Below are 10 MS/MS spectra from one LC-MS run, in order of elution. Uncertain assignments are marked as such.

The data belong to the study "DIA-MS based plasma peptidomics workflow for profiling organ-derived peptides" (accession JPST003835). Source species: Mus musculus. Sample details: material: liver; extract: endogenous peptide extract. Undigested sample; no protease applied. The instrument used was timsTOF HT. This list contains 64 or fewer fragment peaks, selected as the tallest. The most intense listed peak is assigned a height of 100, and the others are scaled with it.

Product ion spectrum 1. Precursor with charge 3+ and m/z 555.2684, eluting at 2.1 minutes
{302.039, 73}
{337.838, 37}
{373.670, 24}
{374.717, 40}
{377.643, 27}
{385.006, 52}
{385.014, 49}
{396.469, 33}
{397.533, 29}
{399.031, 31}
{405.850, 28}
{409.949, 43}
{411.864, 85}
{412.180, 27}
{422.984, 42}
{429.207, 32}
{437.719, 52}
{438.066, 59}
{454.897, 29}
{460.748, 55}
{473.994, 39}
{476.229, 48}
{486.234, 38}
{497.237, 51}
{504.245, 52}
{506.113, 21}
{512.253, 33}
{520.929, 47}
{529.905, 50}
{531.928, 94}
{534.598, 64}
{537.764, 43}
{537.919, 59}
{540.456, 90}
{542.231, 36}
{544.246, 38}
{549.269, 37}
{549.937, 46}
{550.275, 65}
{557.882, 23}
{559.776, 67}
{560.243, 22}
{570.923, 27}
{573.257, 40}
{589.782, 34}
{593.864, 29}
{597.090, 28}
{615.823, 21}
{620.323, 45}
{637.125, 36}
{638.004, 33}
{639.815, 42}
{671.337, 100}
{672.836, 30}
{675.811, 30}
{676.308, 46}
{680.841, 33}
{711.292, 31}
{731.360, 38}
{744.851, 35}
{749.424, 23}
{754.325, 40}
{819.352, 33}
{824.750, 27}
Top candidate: ANKDGSGDGNKKSVTEG [0.90]
Modifications: none
Chemical formula: C65H110N22O29
Matched intensity: 15%
Taxon: Mus musculus
Annotated peaks:
374.717  y7++
412.180  b4-NH3
429.207  b4
486.234  b5
537.764  y11-NH3++
549.269  precursor-H2O+++
573.257  b6
589.782  y12++
620.323  y6
675.811  y14++
676.308  y14++ isotope

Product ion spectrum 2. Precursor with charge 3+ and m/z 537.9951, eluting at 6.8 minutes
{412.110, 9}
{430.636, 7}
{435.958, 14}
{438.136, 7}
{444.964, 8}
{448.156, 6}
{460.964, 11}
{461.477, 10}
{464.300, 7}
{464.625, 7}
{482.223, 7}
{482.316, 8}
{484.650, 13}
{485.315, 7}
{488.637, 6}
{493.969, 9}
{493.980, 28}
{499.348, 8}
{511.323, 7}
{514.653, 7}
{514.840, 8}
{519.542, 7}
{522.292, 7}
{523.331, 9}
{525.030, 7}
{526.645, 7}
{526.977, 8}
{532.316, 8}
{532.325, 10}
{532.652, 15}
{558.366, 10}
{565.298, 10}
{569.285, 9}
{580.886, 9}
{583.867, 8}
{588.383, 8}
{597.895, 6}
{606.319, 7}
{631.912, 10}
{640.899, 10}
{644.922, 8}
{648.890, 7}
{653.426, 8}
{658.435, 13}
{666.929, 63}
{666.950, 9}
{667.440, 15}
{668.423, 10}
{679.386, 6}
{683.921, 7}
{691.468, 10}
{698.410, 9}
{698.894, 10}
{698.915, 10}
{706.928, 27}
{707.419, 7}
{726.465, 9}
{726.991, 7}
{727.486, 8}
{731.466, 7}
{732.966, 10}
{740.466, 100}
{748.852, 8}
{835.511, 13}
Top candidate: AKVKAHGKKVITAFN [0.90]
Modifications: none
Chemical formula: C74H126N22O18
Matched intensity: 35%
Annotated peaks:
532.316  precursor-NH3+++
532.652  precursor-NH3+++ isotope
565.298  y5
580.886  b11++
666.929  b13++
698.410  y13-NH3++
698.915  y13-NH3++ isotope
706.928  y13++
731.466  b14-H2O++
740.466  b14++

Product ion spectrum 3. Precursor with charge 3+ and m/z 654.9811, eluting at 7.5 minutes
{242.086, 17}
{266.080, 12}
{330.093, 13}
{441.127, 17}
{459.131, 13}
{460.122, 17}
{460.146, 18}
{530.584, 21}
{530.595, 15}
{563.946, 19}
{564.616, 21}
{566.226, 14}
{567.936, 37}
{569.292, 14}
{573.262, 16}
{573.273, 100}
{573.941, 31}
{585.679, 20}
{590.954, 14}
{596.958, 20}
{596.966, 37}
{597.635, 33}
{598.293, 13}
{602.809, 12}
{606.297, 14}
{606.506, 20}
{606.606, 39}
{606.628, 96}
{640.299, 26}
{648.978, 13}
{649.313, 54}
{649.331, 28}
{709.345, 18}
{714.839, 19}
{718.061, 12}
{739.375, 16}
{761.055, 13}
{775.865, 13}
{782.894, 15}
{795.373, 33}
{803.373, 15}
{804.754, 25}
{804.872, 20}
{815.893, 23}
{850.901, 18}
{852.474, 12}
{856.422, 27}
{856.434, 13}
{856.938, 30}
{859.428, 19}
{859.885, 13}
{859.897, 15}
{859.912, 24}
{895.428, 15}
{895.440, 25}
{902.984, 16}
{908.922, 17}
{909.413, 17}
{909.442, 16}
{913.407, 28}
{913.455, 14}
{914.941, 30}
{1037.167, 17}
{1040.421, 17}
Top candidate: HDSPETSPIRSTHSGQVQ [0.60] / MNQYSREPGRYRFMGA [0.05]
Different peptides fit this precursor.
Annotated peaks under the best match:
566.226  b5
648.978  precursor-H2O+++
649.313  precursor-NH3+++
714.839  b13-NH3++
795.373  b15++
850.901  b16-NH3++
908.922  b17++
913.455  y17++

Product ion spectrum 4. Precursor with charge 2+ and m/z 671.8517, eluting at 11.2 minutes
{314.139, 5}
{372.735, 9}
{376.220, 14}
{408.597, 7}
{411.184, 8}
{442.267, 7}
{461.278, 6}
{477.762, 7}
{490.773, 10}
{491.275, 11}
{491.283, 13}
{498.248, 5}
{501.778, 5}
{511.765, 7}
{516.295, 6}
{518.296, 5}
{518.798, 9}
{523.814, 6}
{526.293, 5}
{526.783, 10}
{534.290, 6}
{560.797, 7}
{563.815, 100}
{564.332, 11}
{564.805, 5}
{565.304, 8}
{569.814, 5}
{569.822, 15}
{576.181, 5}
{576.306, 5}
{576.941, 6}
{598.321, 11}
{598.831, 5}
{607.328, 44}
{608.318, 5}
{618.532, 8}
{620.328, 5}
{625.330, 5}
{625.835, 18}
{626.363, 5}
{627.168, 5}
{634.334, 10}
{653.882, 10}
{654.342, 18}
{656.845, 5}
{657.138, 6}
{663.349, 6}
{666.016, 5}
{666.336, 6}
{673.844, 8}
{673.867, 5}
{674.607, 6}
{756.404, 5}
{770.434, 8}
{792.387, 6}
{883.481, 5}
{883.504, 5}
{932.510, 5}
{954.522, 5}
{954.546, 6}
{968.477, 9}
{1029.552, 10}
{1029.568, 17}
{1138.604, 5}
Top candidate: (ac)-SSPPEGKLETKAG [0.99]
Modifications: acetylation on the N-terminus
Chemical formula: C57H95N15O22
Matched intensity: 35%
Taxon: Mus musculus
Annotated peaks:
314.139  b3
376.220  y4
411.184  b4
563.815  y11++
598.321  y12-H2O++
607.328  y12++
625.330  b12-H2O++
634.334  b12++
932.510  y9
1029.552  y10

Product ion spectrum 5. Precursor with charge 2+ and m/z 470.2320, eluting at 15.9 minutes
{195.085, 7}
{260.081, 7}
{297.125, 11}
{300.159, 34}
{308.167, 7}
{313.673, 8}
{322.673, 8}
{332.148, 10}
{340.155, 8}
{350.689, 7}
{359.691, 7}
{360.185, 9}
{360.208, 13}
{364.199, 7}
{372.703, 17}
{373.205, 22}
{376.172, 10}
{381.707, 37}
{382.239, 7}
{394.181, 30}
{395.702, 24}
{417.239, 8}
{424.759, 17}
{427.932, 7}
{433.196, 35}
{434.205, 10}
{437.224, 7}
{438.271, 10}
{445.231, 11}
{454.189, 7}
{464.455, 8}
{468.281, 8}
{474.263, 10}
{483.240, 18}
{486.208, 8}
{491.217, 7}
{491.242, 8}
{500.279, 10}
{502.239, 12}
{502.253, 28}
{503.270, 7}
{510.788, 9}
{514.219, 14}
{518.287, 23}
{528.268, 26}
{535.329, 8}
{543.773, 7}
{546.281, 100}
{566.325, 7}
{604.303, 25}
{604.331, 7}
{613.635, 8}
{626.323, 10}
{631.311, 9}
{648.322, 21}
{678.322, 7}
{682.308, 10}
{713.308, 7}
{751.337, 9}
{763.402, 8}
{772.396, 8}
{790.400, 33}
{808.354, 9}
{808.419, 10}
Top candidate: LGHHTPFM [0.98]
Modifications: none
Chemical formula: C43H62N12O10S
Matched intensity: 39%
Taxon: Mus musculus
Annotated peaks:
297.125  y2
308.167  b3
332.148  internal GHH
376.172  y6-H2O++
394.181  y3
395.702  b7++
417.239  a4
433.196  internal GHHT
445.231  b4
518.287  a5
528.268  b5-H2O
546.281  b5
751.337  y6-H2O
772.396  b7-H2O
790.400  b7
808.354  y7-H2O

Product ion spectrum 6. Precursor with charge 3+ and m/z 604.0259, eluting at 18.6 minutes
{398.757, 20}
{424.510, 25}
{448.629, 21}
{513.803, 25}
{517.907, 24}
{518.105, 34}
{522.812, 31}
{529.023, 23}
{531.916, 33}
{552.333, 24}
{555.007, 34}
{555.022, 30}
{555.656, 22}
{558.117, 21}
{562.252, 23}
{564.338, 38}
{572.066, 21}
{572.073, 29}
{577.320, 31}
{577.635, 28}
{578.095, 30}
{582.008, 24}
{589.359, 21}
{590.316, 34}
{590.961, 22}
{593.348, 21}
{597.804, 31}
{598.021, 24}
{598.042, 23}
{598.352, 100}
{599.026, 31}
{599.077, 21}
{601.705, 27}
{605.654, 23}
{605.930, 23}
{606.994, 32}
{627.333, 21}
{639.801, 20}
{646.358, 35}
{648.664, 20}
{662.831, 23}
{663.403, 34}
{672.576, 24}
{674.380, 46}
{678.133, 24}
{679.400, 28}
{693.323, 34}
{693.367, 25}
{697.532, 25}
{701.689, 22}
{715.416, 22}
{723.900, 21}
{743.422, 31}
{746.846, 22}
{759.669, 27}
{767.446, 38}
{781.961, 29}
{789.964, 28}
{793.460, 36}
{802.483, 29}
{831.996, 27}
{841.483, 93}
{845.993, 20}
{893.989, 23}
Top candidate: KPVQSQVQLKGRDLLT [0.90]
Modifications: none
Chemical formula: C79H140N24O24
Matched intensity: 25%
Taxon: Mus musculus
Annotated peaks:
513.803  y9-NH3++
598.021  precursor-H2O+++
598.352  precursor-NH3+++
674.380  y6
679.400  y12++
723.900  b13-H2O++
743.422  y13++
767.446  b7
802.483  y7
841.483  y15++
845.993  b15++

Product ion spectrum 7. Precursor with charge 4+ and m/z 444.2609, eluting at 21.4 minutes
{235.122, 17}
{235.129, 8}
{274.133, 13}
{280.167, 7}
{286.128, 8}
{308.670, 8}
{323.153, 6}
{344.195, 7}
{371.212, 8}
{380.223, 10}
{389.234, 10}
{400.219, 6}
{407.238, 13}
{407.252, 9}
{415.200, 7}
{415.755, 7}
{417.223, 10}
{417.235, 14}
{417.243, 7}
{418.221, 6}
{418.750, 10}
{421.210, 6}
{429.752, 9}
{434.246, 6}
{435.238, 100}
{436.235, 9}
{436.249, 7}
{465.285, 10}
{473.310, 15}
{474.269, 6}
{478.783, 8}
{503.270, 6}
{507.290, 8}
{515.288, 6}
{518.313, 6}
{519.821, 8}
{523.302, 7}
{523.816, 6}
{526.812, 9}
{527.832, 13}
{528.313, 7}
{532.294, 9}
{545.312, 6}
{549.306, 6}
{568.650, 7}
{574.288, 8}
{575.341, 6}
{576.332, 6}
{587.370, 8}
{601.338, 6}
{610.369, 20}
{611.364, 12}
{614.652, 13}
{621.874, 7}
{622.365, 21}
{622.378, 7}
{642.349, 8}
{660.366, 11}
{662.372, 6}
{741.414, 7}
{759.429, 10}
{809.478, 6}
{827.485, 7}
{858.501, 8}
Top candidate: HPSLPPVVHTVHGKVLG [0.90]
Modifications: none
Chemical formula: C82H132N24O20
Matched intensity: 35%
Taxon: Mus musculus
Annotated peaks:
235.122  b2
417.223  b4-H2O
435.238  b4
473.310  y5
474.269  y9++
515.288  y10-NH3++
523.816  y10++
532.294  b5
610.369  y6
621.874  y12++
622.378  y12++ isotope
642.349  b12-H2O++
809.478  b8-H2O
827.485  b8

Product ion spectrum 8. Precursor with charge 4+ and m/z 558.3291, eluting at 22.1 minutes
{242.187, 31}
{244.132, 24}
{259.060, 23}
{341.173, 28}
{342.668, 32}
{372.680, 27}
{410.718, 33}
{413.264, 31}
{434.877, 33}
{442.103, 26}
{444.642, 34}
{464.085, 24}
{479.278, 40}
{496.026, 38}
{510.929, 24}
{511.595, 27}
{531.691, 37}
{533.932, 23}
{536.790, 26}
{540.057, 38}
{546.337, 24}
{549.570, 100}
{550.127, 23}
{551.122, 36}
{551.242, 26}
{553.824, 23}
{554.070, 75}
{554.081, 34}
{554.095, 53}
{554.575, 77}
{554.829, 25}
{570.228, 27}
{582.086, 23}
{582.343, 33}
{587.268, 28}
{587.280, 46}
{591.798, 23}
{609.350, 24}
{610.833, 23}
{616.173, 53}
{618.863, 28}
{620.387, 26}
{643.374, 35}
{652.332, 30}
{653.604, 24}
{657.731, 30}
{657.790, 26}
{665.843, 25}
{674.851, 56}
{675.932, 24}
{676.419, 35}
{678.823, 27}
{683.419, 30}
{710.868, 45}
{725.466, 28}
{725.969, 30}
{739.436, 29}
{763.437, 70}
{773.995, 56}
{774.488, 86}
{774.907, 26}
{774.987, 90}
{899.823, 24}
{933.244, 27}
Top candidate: QMRNGPPVIHSGIKDLKVLK [0.90]
Modifications: none
Chemical formula: C99H172N30O26S
Matched intensity: 17%
Taxon: Mus musculus
Annotated peaks:
242.187  y2-H2O
342.668  b6++
413.264  y11+++
553.824  precursor-H2O++++
554.070  precursor-NH3++++
587.268  b5
657.731  y18+++
675.932  y12++
725.466  y13++
725.969  y13++ isotope
773.995  y14++

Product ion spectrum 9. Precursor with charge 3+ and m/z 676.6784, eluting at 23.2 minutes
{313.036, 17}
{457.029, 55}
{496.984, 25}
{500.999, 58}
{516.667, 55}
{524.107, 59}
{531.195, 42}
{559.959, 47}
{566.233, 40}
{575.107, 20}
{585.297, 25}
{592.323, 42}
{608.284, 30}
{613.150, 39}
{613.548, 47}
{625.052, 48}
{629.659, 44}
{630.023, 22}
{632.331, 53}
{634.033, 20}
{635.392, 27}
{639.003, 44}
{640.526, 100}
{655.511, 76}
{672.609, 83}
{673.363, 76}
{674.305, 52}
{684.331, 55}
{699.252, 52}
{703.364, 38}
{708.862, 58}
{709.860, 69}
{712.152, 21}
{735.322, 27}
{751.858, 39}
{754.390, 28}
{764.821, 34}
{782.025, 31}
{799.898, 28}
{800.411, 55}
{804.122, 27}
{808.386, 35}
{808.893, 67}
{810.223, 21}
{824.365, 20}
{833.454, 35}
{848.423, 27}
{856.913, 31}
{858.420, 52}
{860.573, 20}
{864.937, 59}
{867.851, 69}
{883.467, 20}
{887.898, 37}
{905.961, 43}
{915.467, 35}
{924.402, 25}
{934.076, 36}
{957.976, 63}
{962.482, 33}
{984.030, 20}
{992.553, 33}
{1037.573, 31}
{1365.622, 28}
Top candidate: (ac)-ASVSTHGNQEKSPHLPPLS [0.90]
Modifications: acetylation on the N-terminus
Chemical formula: C87H138N26O30
Matched intensity: 14%
Taxon: Mus musculus
Annotated peaks:
674.305  b13-H2O++
808.386  b15++
808.893  b15++ isotope
856.913  b16++
864.937  y16++
924.402  b9
957.976  y18++
1365.622  b13

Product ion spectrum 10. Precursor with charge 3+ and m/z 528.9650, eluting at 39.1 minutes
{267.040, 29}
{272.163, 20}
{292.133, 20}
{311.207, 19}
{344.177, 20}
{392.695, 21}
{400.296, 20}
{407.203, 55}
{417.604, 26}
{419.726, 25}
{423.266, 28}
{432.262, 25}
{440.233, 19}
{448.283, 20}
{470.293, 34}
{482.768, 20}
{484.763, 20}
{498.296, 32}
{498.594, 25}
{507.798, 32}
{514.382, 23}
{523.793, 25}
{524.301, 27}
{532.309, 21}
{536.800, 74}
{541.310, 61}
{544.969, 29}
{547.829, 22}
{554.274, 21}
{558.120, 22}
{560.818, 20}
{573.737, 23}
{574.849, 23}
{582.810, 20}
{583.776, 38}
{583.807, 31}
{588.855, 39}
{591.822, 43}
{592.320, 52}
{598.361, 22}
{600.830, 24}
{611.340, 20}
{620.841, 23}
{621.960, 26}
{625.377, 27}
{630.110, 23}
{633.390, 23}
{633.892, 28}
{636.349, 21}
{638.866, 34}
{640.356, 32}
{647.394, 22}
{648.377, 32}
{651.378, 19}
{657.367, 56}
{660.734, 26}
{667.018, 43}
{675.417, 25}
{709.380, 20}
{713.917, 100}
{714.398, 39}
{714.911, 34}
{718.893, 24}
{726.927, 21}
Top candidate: SAILQHFNLKSLVD [0.90]
Modifications: none
Chemical formula: C72H117N19O21
Matched intensity: 20%
Taxon: Mus musculus
Annotated peaks:
272.163  b3
536.800  y9++
591.822  y10-H2O++
592.320  y10-NH3++
600.830  y10++
657.367  y11++
713.917  y12++